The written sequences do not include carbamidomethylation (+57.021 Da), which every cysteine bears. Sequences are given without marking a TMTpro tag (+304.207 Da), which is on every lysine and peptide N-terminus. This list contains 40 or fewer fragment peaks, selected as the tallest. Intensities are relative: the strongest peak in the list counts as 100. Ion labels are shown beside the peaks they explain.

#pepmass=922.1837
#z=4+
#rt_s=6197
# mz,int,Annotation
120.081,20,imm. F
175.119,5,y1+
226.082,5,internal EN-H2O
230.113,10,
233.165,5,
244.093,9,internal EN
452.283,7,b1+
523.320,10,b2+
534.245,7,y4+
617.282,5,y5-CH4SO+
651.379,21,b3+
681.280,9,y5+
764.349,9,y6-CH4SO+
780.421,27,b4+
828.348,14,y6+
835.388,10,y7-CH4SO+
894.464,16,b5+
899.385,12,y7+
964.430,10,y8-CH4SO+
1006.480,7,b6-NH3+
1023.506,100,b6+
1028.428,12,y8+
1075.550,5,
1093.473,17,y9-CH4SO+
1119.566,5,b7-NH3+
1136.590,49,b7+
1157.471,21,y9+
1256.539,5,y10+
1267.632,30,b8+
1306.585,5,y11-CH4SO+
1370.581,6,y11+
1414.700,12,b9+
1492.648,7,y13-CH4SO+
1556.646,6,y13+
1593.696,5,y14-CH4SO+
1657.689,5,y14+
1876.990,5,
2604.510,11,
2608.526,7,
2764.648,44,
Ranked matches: {"FAQENELMFLETSALTGENVEEAFM[Oxidation]QCAR": "99%"}
Modifications: oxidation on M25; Chemical formula: C152[13C]7H246N38[15N]2O54S3; Calculated monoisotopic mass: 3684.7071 Da; Precursor error: -0.4 ppm; Intensity explained: 85%; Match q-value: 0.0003; Protein: Ras-related protein Rab-4A (Rab4a, P05714); Location: 144-172; Organism: Rattus norvegicus

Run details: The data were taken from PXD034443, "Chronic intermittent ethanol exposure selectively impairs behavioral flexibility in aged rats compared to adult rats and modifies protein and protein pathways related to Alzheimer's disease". Sample organism: Rattus norvegicus. The sample: material: hippocampus; time: aged (70 weeks old at start); tmt mix: ethanol gavage and water gavage rats; fraction: 18. Digest: trypsin. Measured on Q Exactive HF.